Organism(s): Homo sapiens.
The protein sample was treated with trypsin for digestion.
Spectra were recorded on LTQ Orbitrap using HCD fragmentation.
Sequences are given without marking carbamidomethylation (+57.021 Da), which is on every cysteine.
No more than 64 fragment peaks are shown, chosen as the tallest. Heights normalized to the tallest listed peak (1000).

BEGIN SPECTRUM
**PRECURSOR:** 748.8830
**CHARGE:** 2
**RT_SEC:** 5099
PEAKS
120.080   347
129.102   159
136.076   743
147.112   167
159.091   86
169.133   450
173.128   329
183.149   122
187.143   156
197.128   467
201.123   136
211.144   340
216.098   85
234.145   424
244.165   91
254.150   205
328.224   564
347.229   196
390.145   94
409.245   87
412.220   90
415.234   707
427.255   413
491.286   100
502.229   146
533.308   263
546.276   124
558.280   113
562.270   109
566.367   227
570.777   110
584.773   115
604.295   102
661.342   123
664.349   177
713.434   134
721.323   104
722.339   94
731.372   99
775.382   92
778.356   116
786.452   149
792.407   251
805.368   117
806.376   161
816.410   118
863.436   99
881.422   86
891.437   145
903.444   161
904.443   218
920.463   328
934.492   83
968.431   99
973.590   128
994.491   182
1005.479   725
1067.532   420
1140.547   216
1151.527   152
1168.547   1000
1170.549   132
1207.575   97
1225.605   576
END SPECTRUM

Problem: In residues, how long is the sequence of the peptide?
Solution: Peptide length = 13 residues.

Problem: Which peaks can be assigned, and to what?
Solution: 120.080 is immonium F; 129.102 is y1-18; 147.112 is y1; 159.091 is immonium W; 234.145 is y2; 244.165 is a3; 254.150 is b3-18; 347.229 is y3; 412.220 is b5-18; 533.308 is y4; 604.295 is y10-18(2+); 664.349 is y5; 775.382 is y6-17; 792.407 is y6; 903.444 is y7-17; 920.463 is y7; 1067.532 is y8; 1225.605 is y10

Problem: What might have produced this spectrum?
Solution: ASLGTFQQMWISK
Match confidence: 99%

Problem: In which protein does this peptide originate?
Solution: Actin-like protein 6A (ACTL6A, O96019), residues 401 to 413 (shared; other genes: 1).

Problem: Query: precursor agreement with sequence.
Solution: +1.4 ppm, based on a calculated m/z of 748.8819.

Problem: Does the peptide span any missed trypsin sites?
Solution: There are none.